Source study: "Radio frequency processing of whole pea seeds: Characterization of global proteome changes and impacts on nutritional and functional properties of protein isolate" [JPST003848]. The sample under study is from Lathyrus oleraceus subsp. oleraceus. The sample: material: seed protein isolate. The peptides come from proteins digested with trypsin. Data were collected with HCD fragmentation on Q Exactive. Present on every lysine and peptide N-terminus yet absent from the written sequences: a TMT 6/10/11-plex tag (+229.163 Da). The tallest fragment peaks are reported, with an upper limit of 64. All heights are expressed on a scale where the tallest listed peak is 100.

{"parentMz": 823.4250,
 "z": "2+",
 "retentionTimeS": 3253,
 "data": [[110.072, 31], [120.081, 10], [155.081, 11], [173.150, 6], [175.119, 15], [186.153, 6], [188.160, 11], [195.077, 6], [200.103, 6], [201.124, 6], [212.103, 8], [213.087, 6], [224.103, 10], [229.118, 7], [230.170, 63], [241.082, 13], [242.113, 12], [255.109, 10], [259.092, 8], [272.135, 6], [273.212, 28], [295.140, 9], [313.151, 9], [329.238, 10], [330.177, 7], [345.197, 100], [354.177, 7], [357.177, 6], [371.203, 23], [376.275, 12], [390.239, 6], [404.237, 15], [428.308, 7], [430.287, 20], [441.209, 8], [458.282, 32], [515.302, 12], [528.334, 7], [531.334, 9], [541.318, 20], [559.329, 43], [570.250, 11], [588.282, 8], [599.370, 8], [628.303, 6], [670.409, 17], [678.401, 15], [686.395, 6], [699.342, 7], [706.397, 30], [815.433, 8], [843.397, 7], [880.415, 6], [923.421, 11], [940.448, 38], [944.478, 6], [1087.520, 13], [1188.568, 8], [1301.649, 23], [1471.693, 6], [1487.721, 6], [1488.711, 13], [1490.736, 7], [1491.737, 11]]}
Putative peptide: DLTFPGSAQEVD(-h2o)R - 90%
Modified residues: dehydration on D12
Chemical formula: C69[13C]4H113N18[15N]O24
Precursor mass error: +2.7 ppm
Intensity explained: 66%
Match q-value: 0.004
Precursor neutral mass: 1644.835 Da
Ion assignments: 175.119 [y1 +R]; 272.135 [y2 +D(-h2o)]; 371.203 [y3 +V]; 628.303 [y5 +QE]; 699.342 [y6 +A]; 843.397 [y8 +GS]; 940.448 [y9 +P]; 1087.520 [y10 +F]; 1188.568 [y11 +T]; 1301.649 [y12 +L]; 345.197 [b1 +D]; 458.282 [b2 +L]; 559.329 [b3 +T]; 706.397 [b4 +F]; 255.109 [y2-NH3]; 354.177 [y3-NH3]; 923.421 [y9-NH3]; 541.318 [b3-H2O]; 430.287 [a2]; 531.334 [a3]; 678.401 [a4]; 155.081 [int. PG]; 200.103 [int. AQ]; 201.124 [int. EV-CO]; 224.103 [int. PGS-H2O]; 229.118 [int. EV]; 242.113 [int. PGS]; 313.151 [int. PGSA]; 357.177 [int. QEV]; 441.209 [int. PGSAQ]; 570.250 [int. PGSAQE]; 120.081 [F immonium]; 230.170 [whole tag]